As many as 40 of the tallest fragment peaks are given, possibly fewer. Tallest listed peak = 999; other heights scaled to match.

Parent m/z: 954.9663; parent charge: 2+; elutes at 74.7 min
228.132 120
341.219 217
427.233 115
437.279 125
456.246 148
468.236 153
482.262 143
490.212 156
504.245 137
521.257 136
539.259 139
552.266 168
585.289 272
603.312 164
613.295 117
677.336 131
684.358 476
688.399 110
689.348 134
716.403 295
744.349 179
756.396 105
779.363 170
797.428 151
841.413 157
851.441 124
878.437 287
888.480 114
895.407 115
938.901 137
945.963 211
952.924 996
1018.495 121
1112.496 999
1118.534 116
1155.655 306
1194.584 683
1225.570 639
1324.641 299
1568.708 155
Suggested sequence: NIIDEVLGTC(cam)EIFEEK
Confidence: 90%
Calculated monoisotopic mass: 1907.9186 Da
Precursor mass error: -0.3 ppm
Share of listed intensity explained: 43%
Cleavages seen: 7 of 15
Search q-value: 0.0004
Precursor neutral mass: 1907.918 Da
Peptide ends: one end was not made by the enzyme
Stretches of unproven order: N1-I2, G8-I12, F13-K16
Identified fragments:
552.266	y4
1112.496	y9
1225.570	y10
613.295	y10²⁺
1324.641	y11
1568.708	y13
841.413	y14²⁺
228.132	b2
341.219	b3
456.246	b4
585.289	b5
684.358	b6
797.428	b7
945.963	prec-H2O²⁺

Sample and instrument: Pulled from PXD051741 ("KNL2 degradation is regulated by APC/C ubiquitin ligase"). In terms of species, the sample is from Arabidopsis thaliana. Experimental condition: extract: IgG bead affinity purification, in-gel tryptic digest. Digestion: trypsin. MS/MS acquired on maXis.